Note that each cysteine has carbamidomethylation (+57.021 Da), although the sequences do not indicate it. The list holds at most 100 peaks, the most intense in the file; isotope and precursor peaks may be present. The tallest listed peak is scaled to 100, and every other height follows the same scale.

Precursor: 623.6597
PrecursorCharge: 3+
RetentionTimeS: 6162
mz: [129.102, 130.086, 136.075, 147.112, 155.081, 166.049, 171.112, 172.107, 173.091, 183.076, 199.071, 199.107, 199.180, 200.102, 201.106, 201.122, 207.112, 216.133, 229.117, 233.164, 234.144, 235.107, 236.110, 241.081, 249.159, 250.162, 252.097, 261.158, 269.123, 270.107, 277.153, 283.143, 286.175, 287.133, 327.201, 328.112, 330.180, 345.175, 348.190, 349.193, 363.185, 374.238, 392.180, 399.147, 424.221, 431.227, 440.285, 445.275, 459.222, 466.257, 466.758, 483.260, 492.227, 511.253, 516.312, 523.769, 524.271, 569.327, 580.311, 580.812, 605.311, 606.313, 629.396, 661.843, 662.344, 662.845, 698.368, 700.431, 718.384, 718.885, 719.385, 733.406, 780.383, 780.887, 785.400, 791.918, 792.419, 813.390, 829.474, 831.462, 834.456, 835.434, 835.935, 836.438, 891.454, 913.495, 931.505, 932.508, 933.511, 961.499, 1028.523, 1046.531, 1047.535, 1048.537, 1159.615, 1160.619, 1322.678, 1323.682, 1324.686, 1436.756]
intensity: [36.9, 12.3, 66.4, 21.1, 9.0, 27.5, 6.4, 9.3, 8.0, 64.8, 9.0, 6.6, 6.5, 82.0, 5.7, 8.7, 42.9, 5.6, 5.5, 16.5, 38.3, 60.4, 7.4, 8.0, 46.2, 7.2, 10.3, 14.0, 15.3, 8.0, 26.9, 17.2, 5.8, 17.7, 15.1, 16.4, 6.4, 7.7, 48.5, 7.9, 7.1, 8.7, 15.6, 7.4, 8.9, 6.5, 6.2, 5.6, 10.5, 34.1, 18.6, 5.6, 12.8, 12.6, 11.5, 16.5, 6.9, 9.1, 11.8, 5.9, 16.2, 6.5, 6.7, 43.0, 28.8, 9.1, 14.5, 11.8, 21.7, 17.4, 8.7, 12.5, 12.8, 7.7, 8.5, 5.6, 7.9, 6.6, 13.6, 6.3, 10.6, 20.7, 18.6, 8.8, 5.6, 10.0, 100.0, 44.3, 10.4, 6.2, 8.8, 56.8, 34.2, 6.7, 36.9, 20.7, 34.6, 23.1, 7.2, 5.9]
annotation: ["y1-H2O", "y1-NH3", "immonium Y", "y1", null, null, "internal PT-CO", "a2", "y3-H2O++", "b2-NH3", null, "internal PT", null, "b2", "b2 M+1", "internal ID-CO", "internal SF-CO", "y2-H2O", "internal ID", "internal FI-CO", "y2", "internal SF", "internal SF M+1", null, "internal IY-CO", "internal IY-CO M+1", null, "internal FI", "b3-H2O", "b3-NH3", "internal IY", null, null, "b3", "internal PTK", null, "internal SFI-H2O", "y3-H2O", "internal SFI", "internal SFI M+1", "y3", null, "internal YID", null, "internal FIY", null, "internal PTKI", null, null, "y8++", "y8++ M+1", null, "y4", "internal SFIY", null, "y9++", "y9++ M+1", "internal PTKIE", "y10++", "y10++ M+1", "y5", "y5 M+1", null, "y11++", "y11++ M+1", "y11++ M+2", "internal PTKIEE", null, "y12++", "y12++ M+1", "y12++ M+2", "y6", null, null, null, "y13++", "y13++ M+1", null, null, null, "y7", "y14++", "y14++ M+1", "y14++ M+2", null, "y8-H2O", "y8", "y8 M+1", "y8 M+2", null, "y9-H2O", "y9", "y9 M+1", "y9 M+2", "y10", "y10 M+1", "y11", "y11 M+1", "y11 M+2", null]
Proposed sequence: AQSFIYIDPTKIEESK
Conf.: secure
Close rivals: none in contention
PTMs: none
Monoisotopic mass: 1867.9567 Da
Precursor error: +0.3 ppm
Share of listed intensity explained: 86%
Backbone bonds with an ion: 14 of 15
Measured neutral mass: 1867.957 Da
Order not fixed by the main ion series: A1-Q2

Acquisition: Taxonomy: Sparus aurata. Conditions of this sample: material: skin mucus; treatment: hypoxia. Peptides were generated by digestion with trypsin. These spectra were measured on Q Exactive.